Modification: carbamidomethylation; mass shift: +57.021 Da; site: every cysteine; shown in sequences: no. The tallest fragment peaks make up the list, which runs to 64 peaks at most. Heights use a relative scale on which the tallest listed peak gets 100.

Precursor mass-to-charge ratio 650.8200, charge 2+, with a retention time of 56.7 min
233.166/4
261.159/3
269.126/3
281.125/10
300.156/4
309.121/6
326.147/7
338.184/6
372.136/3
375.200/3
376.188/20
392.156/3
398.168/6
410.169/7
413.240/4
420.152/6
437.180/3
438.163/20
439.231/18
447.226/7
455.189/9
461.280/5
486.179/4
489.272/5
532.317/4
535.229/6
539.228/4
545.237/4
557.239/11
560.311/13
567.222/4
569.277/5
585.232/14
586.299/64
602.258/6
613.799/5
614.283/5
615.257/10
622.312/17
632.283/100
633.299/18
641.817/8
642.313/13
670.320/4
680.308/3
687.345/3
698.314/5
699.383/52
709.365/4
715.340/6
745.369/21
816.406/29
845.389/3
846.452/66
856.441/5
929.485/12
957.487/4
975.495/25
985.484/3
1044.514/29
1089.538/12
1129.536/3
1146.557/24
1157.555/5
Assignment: GPGNEFIFTYR
Certainty: confident
Modifications: none
Theoretical neutral mass: 1299.6248 Da
Error: +0.5 ppm
Matched intensity: 53%
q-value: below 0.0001
Protein: BNR repeat-containing family member (BJG266_LOCUS4385, A0A813RPK5)
Residues: 153-163
Peak annotations:
  233.166 internal-FI-28
  261.159 internal-FI
  269.126 internal-PGN
  309.121 b4-17
  326.147 b4
  338.184 y2
  398.168 internal-PGNE
  437.180 b5-18
  438.163 b5-17
  439.231 y3
  455.189 b5
  545.237 internal-PGNEF
  569.277 y4-17
  585.232 b6-17
  586.299 y4
  602.258 b6
  613.799 y10-17^2
  622.312 y10^2
  641.817 precursor-18^2
  642.313 precursor-17^2
  687.345 a7
  698.314 b7-17
  699.383 y5
  715.340 b7
  845.389 b8-17
  846.452 y6
  957.487 y7-18
  975.495 y7
  1089.538 y8
  1129.536 y9-17
  1146.557 y9

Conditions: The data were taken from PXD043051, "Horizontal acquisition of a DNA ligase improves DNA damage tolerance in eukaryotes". The sample was sourced from Adineta vaga. Sample details: material: whole animal soluble protein extract. Proteolysis was carried out with trypsin. Spectra were acquired on timsTOF Pro.